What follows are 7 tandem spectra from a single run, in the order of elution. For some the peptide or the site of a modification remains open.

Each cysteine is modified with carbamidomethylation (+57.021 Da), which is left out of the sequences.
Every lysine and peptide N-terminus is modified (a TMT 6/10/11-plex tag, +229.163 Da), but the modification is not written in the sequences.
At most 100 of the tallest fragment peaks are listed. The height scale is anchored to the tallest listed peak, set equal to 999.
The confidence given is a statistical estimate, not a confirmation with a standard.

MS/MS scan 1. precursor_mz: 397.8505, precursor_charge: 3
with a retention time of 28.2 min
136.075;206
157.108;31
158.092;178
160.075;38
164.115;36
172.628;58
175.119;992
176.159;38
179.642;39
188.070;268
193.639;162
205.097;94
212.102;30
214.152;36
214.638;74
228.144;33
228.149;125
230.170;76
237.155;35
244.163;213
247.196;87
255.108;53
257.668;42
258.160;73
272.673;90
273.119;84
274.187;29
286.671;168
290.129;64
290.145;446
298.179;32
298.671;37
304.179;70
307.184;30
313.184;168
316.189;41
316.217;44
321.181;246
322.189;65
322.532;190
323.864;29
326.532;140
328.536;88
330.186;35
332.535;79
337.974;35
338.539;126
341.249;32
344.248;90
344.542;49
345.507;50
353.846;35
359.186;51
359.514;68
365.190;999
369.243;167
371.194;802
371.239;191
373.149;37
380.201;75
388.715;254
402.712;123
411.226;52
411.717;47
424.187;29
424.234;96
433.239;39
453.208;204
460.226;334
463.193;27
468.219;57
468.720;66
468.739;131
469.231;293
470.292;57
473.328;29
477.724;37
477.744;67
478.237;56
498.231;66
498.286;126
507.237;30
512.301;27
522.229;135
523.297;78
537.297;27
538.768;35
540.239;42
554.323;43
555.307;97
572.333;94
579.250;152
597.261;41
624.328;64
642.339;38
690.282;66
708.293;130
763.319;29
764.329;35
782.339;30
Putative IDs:
- REGS(ph)YDR | 99%
PTMs: phosphorylation on S4; Matched intensity: 45%; Backbone bonds with an ion: 6 of 6; Taxon: Homo sapiens; Order not fixed by the main ion series: none
Peak assignments:
ion	m/z
imm(Y)	136.075
y1-H2O	157.108
y1-NH3	158.092
y1	175.119
b1++	193.639
whole tag	230.170
b2++	258.160
y2-NH3	273.119
b3++	286.671
y5-H3PO4++	290.129
y2	290.145
b4-H3PO4++	321.181
precursor-H3PO4+++	365.190
b5-H3PO4++	402.712
y3	453.208
b6-H3PO4++	460.226
b2-NH3	498.286
y4-H3PO4	522.229
b3-H2O	554.323
b3-NH3	555.307
b3	572.333
y5-H3PO4	579.250
y6-H3PO4	708.293

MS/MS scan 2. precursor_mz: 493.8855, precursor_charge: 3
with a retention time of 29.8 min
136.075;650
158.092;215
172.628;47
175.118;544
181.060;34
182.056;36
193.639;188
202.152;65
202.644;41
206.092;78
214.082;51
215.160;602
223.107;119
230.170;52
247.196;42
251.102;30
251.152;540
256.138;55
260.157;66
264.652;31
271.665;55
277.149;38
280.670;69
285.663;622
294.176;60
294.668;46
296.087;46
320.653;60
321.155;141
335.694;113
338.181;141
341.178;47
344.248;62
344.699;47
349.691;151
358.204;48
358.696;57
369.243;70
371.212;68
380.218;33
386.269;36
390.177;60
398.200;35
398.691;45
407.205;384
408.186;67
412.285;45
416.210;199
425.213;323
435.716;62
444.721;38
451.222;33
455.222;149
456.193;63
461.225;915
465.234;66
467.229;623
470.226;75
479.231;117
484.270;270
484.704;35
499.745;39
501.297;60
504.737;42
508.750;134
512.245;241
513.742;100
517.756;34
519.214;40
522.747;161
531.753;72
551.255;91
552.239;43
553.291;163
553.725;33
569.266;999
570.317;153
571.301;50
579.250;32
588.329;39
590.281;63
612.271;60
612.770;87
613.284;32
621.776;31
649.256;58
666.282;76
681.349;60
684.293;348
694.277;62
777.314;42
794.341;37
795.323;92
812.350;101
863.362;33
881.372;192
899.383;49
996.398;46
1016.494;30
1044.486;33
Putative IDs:
- RDS(ph)QDGSSYR | 99%
PTMs: phosphorylation on S3; Matched intensity: 64%; Backbone bonds with an ion: 9 of 9; Taxon: Homo sapiens; Order not fixed by the main ion series: none
Peak assignments:
ion	m/z
imm(Y)	136.075
y1-NH3	158.092
y1	175.118
b1++	193.639
int SY-CO	223.107
whole tag	230.170
int SY	251.102
b2++	251.152
b3-H3PO4++	285.663
y2-NH3	321.155
y2	338.181
b4-H3PO4++	349.691
b1	386.269
y3-H2O	407.205
y3-NH3	408.186
y3	425.213
b6-H3PO4++	435.716
b5++	456.193
precursor-H3PO4+++	461.225
b7-H3PO4++	479.231
b2-NH3	484.270
b6++	484.704
b2	501.297
y4	512.245
b7-H2O++	519.214
b8-H3PO4++	522.747
y5-H2O	551.255
y5-NH3	552.239
y5	569.266
b3-H3PO4	570.317
y6-H2O	666.282
y6	684.293
y7-H2O	794.341
y7-NH3	795.323
y7	812.350
y8-H3PO4	881.372
y9-H3PO4	996.398
b8-H3PO4	1044.486

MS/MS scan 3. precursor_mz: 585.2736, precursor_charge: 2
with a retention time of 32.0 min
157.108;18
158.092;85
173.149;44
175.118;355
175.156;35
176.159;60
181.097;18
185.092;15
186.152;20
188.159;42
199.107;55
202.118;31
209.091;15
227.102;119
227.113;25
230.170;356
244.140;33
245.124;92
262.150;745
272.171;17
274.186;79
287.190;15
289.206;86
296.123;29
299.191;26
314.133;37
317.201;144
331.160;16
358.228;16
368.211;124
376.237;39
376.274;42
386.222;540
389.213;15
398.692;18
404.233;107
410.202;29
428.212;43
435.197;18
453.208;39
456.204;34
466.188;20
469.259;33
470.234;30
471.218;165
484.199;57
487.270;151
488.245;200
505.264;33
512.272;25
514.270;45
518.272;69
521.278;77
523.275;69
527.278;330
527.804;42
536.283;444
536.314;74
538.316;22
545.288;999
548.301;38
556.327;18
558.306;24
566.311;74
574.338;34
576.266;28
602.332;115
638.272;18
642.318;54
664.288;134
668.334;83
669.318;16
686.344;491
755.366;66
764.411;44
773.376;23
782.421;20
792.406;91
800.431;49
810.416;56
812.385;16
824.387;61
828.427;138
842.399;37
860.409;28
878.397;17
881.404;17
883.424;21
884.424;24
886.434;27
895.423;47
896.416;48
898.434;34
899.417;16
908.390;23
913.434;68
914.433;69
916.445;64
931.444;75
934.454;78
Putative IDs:
- SS(ph)PTPESR | 99%
PTMs: phosphorylation on S2; Matched intensity: 51%; Backbone bonds with an ion: 5 of 7; Taxon: Homo sapiens; Order not fixed by the main ion series: P3-T4, P5-E6
Peak assignments:
ion	m/z
y1-H2O	157.108
y1-NH3	158.092
y1	175.118
int PT-H2O	181.097
int PT	199.107
int PE-H2O	209.091
int PE	227.102
whole tag	230.170
y2-H2O	244.140
y2-NH3	245.124
y2	262.150
a1	289.206
int PES-H2O	296.123
int PES	314.133
b1	317.201
b2-H3PO4	386.222
a2	456.204
b2-H2O	466.188
y4-H2O	470.234
y4-NH3	471.218
b2	484.199
y4	488.245
precursor-H3PO4++	536.283
precursor-H2O++	576.266
b4-H2O	664.288
y6-H2O	668.334
y6-NH3	669.318
y6	686.344
y7-H3PO4	755.366
b6-H3PO4	810.416
b6	908.390

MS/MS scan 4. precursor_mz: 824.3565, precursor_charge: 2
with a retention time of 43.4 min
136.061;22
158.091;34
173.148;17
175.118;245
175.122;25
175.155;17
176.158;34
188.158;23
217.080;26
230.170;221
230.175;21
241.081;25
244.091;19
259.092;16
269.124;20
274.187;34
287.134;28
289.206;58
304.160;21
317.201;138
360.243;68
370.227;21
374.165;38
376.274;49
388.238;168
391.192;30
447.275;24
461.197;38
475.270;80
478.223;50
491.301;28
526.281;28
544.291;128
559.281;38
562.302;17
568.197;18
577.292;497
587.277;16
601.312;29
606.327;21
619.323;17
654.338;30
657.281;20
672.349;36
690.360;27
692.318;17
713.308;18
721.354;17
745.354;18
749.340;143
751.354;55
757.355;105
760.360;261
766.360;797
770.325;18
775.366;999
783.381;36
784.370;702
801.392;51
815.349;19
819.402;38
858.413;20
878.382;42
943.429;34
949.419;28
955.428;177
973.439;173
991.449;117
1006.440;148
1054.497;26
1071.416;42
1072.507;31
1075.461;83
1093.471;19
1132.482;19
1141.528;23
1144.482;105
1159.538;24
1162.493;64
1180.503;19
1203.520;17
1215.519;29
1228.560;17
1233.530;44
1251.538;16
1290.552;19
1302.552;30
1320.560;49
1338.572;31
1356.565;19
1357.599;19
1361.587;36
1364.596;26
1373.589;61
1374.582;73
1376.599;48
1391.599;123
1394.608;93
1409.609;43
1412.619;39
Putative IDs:
- SASS(ph)GAEGDVSSER | 98%
PTMs: phosphorylation on S4; Matched intensity: 50%; Backbone bonds with an ion: 13 of 13; Taxon: Homo sapiens; Order not fixed by the main ion series: none
Peak assignments:
ion	m/z
y1-NH3	158.091
y1	175.118
int SE	217.080
whole tag	230.170
y2-NH3	287.134
a1	289.206
y2	304.160
b1	317.201
a2	360.243
b2-H2O	370.227
y3-NH3	374.165
b2	388.238
y3	391.192
a3	447.275
y4-NH3	461.197
b3	475.270
y4	478.223
b4-H3PO4	544.291
y5-H2O	559.281
y5	577.292
b5-H3PO4	601.312
b6-H3PO4	672.349
y6	692.318
y7	749.340
b6	770.325
precursor-H3PO4++	775.366
b7-H3PO4	801.392
precursor-H2O++	815.349
b8-H3PO4	858.413
y8	878.382
y9	949.419
b9-H3PO4	973.439
y10	1006.440
b9	1071.416
b10-H3PO4	1072.507
y11-H3PO4	1075.461
b11-H3PO4	1159.538
y12-H3PO4	1162.493
y13-H3PO4	1233.530

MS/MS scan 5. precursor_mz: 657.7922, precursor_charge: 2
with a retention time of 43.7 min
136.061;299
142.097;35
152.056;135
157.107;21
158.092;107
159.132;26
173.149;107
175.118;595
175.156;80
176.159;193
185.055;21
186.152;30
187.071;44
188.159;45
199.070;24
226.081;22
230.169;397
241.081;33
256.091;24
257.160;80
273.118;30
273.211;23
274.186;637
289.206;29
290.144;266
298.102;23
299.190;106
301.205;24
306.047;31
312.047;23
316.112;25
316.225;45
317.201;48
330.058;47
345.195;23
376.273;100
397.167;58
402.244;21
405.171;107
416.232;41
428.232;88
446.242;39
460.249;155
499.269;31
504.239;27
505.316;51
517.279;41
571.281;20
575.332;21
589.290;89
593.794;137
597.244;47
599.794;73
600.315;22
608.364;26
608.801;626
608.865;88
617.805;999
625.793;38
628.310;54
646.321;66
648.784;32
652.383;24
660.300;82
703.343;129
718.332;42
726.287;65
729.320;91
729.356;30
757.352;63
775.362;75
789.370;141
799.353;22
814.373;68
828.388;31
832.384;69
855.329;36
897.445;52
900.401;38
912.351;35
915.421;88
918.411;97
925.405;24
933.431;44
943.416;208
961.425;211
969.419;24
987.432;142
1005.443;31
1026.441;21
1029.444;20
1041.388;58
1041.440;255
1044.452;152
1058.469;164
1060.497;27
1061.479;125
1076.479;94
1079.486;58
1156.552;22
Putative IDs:
- S(ph)EAEEGEVR | 99%
PTMs: phosphorylation on S1; Matched intensity: 40%; Backbone bonds with an ion: 8 of 8; Taxon: Homo sapiens; Order not fixed by the main ion series: none
Peak assignments:
ion	m/z
y1-H2O	157.107
y1-NH3	158.092
y1	175.118
whole tag	230.169
y2-NH3	257.160
y2	274.186
int EEG-H2O	298.102
int EEG	316.112
b1	397.167
b2-H3PO4	428.232
y4	460.249
b3-H3PO4	499.269
y5-H2O	571.281
y5	589.290
b3	597.244
precursor-H3PO4++	608.801
b4-H3PO4	628.310
precursor-H2O++	648.784
y6	718.332
b4	726.287
b5-H3PO4	757.352
y7	789.370
b6-H3PO4	814.373
b5	855.329
y8-H2O	900.401
b6	912.351
y8	918.411
b7-H3PO4	943.416
b7	1041.388

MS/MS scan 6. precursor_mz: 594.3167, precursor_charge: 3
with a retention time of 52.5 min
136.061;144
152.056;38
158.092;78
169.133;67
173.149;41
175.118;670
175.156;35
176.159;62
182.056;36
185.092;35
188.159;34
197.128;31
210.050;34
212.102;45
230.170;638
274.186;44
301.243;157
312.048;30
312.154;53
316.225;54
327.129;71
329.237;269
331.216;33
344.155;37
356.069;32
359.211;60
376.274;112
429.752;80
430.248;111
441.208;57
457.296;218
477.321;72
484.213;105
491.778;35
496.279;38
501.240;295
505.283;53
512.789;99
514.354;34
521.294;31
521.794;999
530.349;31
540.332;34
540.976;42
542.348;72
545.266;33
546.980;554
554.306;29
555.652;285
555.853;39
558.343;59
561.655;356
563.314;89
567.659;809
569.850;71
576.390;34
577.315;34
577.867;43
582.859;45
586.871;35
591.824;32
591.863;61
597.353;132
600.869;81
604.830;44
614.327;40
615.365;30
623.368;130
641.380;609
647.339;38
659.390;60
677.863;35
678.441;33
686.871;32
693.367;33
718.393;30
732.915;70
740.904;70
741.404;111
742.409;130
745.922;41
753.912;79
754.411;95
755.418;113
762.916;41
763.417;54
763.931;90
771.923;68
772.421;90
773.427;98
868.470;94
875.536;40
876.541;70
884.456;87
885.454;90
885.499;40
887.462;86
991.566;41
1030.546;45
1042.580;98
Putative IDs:
- VQTT(ph)PSKPGGDR | 95%
PTMs: phosphorylation on T4; Matched intensity: 46%; Backbone bonds with an ion: 7 of 11; Taxon: Homo sapiens; Order not fixed by the main ion series: P5-S6, P8-D11
Peak assignments:
ion	m/z
y1-NH3	158.092
y1	175.118
int PGG	212.102
whole tag	230.170
a1	301.243
int PGGD	327.129
b1	329.237
y6++	429.752
b2	457.296
y5-NH3	484.213
y5	501.240
y8-H2O++	512.789
y8++	521.794
a3	530.349
b3-H2O	540.332
int PSK	542.348
b3	558.343
precursor-H3PO4+++	561.655
y9-H3PO4++	563.314
b7-H3PO4++	591.863
b4-H3PO4	641.380
y11-H3PO4++	677.863
y8	1042.580

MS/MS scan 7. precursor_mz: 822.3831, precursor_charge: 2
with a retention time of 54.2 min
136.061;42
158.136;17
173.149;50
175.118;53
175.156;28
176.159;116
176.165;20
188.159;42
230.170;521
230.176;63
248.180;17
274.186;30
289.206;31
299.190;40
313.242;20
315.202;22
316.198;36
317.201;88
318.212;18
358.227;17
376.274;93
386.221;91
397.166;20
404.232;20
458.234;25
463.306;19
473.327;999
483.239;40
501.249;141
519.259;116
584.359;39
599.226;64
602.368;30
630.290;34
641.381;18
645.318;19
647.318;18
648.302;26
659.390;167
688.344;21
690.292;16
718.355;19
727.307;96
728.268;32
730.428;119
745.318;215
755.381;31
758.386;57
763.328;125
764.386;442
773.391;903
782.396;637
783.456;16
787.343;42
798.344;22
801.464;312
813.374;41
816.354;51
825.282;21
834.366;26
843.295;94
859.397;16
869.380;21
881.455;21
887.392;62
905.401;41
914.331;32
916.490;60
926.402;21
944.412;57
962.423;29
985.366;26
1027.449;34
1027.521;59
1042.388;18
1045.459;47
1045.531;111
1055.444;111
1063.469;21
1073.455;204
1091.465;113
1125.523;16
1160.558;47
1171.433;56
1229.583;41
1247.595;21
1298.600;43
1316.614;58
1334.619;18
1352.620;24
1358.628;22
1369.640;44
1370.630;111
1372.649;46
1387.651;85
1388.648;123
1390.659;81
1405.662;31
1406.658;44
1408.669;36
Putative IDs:
- SS(ph)DEDAAGEPK | 55%
- S(ph)SDEDAAGEPK | 40%
The doubt is over which residue is modified.
Taxon: Homo sapiens
Peak assignments (best match):
ion	m/z
whole tag	230.170
a1	289.206
b1	317.201
y1	376.274
b2-H3PO4	386.221
y2	473.327
b3-H3PO4	501.249
y3-H2O	584.359
b3	599.226
y3	602.368
b4-H3PO4	630.290
y4-H2O	641.381
y4	659.390
b4	728.268
y5	730.428
b5-H3PO4	745.318
precursor-H3PO4++	773.391
y6-H2O	783.456
y6	801.464
precursor-H2O++	813.374
b6-H3PO4	816.354
b5-H2O	825.282
b5	843.295
b7-H3PO4	887.392
b6	914.331
y7	916.490
b8-H3PO4	944.412
b7	985.366
y8-H2O	1027.521
b8	1042.388
y8	1045.531
b9-H3PO4	1073.455
y9	1160.558
b9	1171.433
y10-H3PO4	1229.583

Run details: The origin of the sample is Homo sapiens. SP3 cleanup, LysC/trypsin digestion, TMT-11plex labelling with pervanadate-treated pTyr booster channel; SH2-superbinder pTyr enrichment then Ti4+-IMAC pSer/pThr enrichment; high-pH reversed-phase fractionation; nanoLC C18 on a Q Exactive Plus in DDA mode. Experimental condition: material: cells; medium: IMDM with GlutaMAX and 10% fetal bovine serum; extract: pSer/pThr phosphopeptides (Ti4+-IMAC). Protease used: trypsin. Acquisition: HCD on Q Exactive Plus.